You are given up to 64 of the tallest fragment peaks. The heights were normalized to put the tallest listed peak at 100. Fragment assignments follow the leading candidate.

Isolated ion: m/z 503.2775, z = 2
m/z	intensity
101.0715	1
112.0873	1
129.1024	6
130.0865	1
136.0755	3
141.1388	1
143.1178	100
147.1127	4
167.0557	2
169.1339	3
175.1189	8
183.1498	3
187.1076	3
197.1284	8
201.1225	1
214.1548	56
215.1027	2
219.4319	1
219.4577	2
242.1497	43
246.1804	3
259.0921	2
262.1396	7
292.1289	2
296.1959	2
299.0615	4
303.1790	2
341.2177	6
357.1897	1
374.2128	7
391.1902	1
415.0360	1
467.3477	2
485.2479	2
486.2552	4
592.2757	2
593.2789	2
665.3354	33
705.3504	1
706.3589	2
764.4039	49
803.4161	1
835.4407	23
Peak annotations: y1 (175.1189); y3 (303.1790); y4 (374.2128); y6 (665.3354); y7 (764.4039); y8 (835.4407); b2 (242.1497); b3 (341.2177); y4-NH3 (357.1897); y5-NH3 (485.2479); a1 (143.1178); a2 (214.1548); YQ internal (292.1289); imm Q (101.0715); imm R-NH3 (112.0873); imm Y (136.0755)
Interpretation: [+57.0215]-LAVYQAGAR
Match confidence: probable
Competing matches: nothing close
Modifications: carbamidomethylation on the N-terminus
Molecular formula: C44H72N14O13
Theoretical neutral mass: 1004.5403 Da
Mass error: +0.1 ppm
Share of listed intensity explained: 82%
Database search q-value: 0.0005
Residues the ladder does not order: Y4-Q5, G7-A8

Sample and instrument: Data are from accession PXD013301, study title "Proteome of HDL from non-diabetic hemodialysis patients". Material from Homo sapiens was analysed. The study characterises the protein composition of HDL particles isolated from plasma of non-diabetic hemodialysis patients and compares it with HDL from healthy potential kidney donors. Label-free quantification identifies HDL proteins that are more or less abundant in hemodialysis patients. Sample conditions: material: HDL from plasma; clinical group: healthy control (potential kidney donor). Protein digestion was performed with trypsin. Spectra from Q Exactive.